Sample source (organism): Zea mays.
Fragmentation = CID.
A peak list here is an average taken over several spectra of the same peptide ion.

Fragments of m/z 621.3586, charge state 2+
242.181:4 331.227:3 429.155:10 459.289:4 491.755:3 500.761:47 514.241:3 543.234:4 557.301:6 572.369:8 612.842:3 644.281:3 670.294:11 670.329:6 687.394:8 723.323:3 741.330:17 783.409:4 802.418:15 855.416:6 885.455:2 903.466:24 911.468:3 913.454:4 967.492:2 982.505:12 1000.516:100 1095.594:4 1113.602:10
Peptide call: KLPTDDLQAIK
ID confidence: 0.99
Modifications: none; Matched intensity: 87%
Matched peaks:
* 242.181 = b2
* 331.227 = y3
* 429.155 = internal PTDD
* 459.289 = y4
* 491.755 = b9^2+
* 500.761 = y9^2+
* 557.301 = y10^2+
* 572.369 = y5
* 612.842 = precursor-17^2+
* 670.294 = internal PTDDLQ
* 670.329 = b6
* 687.394 = y6
* 783.409 = b7
* 802.418 = y7
* 885.455 = y8-18
* 903.466 = y8
* 911.468 = b8
* 982.505 = b9
* 1000.516 = y9
* 1095.594 = b10
* 1113.602 = y10